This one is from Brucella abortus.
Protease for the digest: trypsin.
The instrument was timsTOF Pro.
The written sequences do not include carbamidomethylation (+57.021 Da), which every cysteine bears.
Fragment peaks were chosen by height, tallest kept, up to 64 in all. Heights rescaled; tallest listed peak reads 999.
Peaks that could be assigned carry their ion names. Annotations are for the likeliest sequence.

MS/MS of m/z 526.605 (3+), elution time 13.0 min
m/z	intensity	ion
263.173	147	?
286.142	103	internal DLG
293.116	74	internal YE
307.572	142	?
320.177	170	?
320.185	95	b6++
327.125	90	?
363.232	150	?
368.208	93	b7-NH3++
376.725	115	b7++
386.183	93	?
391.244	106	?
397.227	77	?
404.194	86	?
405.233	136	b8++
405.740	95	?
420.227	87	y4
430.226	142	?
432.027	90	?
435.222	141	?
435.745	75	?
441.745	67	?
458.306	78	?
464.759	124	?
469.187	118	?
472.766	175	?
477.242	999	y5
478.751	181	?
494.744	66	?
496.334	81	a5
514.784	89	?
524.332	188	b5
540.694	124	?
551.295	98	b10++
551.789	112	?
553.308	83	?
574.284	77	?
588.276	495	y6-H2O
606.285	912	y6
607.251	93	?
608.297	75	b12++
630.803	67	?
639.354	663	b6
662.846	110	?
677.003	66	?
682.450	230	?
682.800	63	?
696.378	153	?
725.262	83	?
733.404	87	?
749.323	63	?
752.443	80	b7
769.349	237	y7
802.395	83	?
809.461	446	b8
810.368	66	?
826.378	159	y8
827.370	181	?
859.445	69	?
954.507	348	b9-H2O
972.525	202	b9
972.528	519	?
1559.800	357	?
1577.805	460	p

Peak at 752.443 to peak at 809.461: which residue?
Delta = 57.018; match: glycine (G) (residue mass 57.021).

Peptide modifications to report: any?
Nope.

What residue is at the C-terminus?
R = arginine.

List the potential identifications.
KRPAADLGYEGGTSR
P(correct): 99%